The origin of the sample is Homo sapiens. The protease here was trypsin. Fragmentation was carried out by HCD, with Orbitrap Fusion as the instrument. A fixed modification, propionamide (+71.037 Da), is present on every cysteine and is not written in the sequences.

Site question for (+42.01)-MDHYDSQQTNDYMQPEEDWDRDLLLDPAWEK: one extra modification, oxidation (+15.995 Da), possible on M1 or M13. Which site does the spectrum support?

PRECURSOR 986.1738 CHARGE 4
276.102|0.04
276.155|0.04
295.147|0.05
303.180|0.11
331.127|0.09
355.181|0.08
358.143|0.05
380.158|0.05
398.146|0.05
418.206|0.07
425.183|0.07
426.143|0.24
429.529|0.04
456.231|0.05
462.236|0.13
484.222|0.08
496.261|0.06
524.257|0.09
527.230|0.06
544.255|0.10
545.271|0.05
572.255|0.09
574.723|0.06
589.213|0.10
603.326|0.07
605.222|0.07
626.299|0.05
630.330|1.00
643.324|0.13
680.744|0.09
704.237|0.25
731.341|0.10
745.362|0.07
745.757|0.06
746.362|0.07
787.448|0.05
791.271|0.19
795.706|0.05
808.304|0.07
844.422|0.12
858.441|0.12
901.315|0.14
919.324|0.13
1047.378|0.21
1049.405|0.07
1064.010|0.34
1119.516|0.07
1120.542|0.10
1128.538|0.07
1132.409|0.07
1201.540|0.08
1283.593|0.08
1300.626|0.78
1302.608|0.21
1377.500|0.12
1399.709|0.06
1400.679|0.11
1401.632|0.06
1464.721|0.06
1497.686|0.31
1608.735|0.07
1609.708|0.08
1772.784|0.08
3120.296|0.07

The fragment evidence, b3 at 426.143, b5 at 704.237 and b8 at 1047.378, agrees with M13 but not with M1. The modification resides on M13; written in full, (+42.01)-MDHYDSQQTNDYM(+15.99)QPEEDWDRDLLLDPAWEK.

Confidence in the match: 0.99
Peak labels: 276.155 (y2), 462.236 (y3), 630.330 (y5), 745.362 (y6), 858.441 (y7), 1064.010 (y17^2), 1201.540 (y19^2), 426.143 (b3), 589.213 (b4), 704.237 (b5), 791.271 (b6), 919.324 (b7), 1047.378 (b8), 574.723 (b9^2), 1377.500 (b11), 1119.516 (y18-NH3^2), 901.315 (b7-H2O), 680.744 (b11-NH3^2), 398.146 (a3), 276.102 (int(M(+15.99)Q)), 331.127 (int(DSQ)), 355.181 (int(PAW)), 484.222 (int(PAWE))